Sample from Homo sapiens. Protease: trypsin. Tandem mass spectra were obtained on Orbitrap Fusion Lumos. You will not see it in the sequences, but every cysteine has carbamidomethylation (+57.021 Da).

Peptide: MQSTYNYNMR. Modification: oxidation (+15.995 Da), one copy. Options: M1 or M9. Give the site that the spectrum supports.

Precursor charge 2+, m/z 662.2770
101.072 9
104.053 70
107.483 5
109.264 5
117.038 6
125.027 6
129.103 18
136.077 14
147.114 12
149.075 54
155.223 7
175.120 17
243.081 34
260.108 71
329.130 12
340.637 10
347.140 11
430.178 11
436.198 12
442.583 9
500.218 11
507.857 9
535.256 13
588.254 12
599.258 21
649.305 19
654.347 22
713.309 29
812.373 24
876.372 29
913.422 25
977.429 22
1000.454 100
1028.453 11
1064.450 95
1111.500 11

Assigned site M9: MQSTYNYNM[Oxidation]R. Ion evidence (b2 at 260.108, y5 at 713.309 and y8 at 1064.450) fits M9, not M1.

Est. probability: 99%
Marked peaks: 1000.454 -> y8-CH4SO, 1064.450 -> y8, 260.108 -> b2, 104.053 -> imm. M, 243.081 -> b2-NH3, 713.309 -> y5, 876.372 -> y6, 913.422 -> y7-CH4SO, 812.373 -> y6-CH4SO, 977.429 -> y7, 599.258 -> y4, 649.305 -> y5-CH4SO, 175.120 -> y1, 136.077 -> imm. Y, 436.198 -> y3, 329.130 -> b3-H2O, 588.254 -> y9-NH3²⁺, 347.140 -> b3, 430.178 -> b4-H2O, 101.072 -> imm. Q